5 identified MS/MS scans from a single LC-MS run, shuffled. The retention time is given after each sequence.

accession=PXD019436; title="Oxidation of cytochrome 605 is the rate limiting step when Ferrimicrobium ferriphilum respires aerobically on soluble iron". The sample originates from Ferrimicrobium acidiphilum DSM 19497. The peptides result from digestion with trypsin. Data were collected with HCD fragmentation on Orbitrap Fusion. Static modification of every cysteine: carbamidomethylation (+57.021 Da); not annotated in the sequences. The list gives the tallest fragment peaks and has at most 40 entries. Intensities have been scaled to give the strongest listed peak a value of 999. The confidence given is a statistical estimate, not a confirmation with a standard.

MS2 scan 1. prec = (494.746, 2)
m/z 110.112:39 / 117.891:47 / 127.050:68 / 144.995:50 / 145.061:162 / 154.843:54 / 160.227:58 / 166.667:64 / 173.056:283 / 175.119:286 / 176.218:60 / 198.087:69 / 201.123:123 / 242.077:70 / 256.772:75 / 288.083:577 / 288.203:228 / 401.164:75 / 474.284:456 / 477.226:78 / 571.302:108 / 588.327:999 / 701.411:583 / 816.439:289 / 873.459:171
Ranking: {"N[Deamidated]GDLNWLR": "confident, 99%"}
Peak labels: 175.119 y1, 288.203 y2, 474.284 y3, 588.327 y4, 701.411 y5, 816.439 y6, 873.459 y7, 173.056 b2, 288.083 b3, 401.164 b4, 571.302 y4-NH3, 145.061 a2
Eluted at 36.2 min

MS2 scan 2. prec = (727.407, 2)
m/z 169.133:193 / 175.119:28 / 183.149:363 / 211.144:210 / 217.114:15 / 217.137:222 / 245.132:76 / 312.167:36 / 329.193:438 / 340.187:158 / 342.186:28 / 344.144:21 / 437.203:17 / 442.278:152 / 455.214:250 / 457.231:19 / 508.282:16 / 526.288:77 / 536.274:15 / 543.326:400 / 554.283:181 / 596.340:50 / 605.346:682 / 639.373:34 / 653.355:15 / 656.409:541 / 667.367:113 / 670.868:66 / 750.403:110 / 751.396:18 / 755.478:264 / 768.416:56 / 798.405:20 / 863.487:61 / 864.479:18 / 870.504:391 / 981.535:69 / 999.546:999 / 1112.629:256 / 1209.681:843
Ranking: {"LMPIEDVLTIPGR": "confident, 99%"}
Peak labels: 175.119 y1, 329.193 y3, 442.278 y4, 543.326 y5, 656.409 y6, 755.478 y7, 870.504 y8, 999.546 y9, 1112.629 y10, 1209.681 y11, 605.346 y11²⁺, 670.868 y12²⁺, 245.132 b2, 342.186 b3, 798.405 b7, 312.167 y3-NH3, 981.535 y9-H2O, 596.340 y11-H2O²⁺, 217.137 a2, 183.149 PI-CO internal, 211.144 PI internal, 340.187 PIE internal, 344.144 EDV internal, 455.214 PIED internal, 457.231 IEDV internal, 554.283 PIEDV internal, 667.367 PIEDVL internal
Eluted at 45.5 min

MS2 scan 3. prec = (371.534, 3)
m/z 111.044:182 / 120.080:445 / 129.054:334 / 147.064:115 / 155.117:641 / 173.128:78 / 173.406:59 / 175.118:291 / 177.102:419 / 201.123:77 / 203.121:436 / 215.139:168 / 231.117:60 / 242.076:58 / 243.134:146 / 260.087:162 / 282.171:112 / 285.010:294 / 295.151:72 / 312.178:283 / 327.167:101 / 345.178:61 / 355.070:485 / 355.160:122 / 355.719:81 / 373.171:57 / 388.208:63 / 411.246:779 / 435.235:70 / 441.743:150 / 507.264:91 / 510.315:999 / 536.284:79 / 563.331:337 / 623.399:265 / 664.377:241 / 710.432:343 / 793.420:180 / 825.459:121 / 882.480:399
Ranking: {"VMGDSLVVHR": "confident, 99%"}
Peak labels: 175.118 y1, 312.178 y2, 411.246 y3, 510.315 y4, 623.399 y5, 710.432 y6, 355.719 y6²⁺, 825.459 y7, 882.480 y8, 441.743 y8²⁺, 507.264 y9²⁺, 231.117 b2, 295.151 y2-NH3, 203.121 a2, 173.128 SL-CO internal, 201.123 SL internal, 242.076 GDS-H2O internal, 260.087 GDS internal, 373.171 GDSL internal
Eluted at 23.2 min

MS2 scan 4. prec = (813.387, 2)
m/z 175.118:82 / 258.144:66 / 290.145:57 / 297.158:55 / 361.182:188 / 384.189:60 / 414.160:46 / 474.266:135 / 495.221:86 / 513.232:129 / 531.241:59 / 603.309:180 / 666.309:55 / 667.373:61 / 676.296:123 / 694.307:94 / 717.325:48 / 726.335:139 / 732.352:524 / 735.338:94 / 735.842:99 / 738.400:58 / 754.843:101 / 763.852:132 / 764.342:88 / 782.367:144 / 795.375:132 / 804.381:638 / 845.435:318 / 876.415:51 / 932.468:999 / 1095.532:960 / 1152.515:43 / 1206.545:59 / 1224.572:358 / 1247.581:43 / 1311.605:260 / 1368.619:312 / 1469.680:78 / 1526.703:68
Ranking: {"VGTGSEYSIEEIADR": "confident, 99%"}
Peak labels: 175.118 y1, 290.145 y2, 361.182 y3, 474.266 y4, 603.309 y5, 732.352 y6, 845.435 y7, 932.468 y8, 1095.532 y9, 1224.572 y10, 1311.605 y11, 1368.619 y12, 1469.680 y13, 735.338 y13²⁺, 1526.703 y14, 763.852 y14²⁺, 258.144 b3, 531.241 b6, 694.307 b7, 726.335 y13-H2O²⁺, 754.843 y14-H2O²⁺, 297.158 b4-H2O, 384.189 b5-H2O, 513.232 b6-H2O, 676.296 b7-H2O, 876.415 b9-H2O, 1247.581 b12-H2O, 666.309 a7, 804.381 precursor-H2O²⁺, 735.842 y13²⁺ iso1
Eluted at 32.3 min

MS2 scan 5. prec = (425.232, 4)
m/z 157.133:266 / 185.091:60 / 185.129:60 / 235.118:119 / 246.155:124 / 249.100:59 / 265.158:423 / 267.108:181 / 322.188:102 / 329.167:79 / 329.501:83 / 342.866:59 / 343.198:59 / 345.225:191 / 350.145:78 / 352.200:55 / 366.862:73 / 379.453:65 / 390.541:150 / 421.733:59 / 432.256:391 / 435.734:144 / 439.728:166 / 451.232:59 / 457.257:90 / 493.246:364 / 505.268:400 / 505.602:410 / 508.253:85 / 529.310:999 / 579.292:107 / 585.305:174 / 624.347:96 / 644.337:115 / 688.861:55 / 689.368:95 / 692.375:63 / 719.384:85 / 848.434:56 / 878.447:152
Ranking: {"ALHEAGLKPHDPSVAR": "confident, 99%"}
Peak labels: 246.155 y2, 345.225 y3, 432.256 y4, 529.310 y5, 265.158 y5²⁺, 644.337 y6, 878.447 y8, 439.728 y8²⁺, 624.347 y12²⁺, 688.861 y13²⁺, 505.268 y14³⁺, 185.129 b2, 322.188 b3, 451.232 b4, 579.292 b6, 692.375 b7, 352.200 b10³⁺, 585.305 b11²⁺, 390.541 b11³⁺, 157.133 a2, 185.091 PS internal, 235.118 PH internal, 249.100 HE-H2O internal, 267.108 HE internal, 350.145 PHD internal, 505.602 y14³⁺ iso1
Eluted at 18.3 min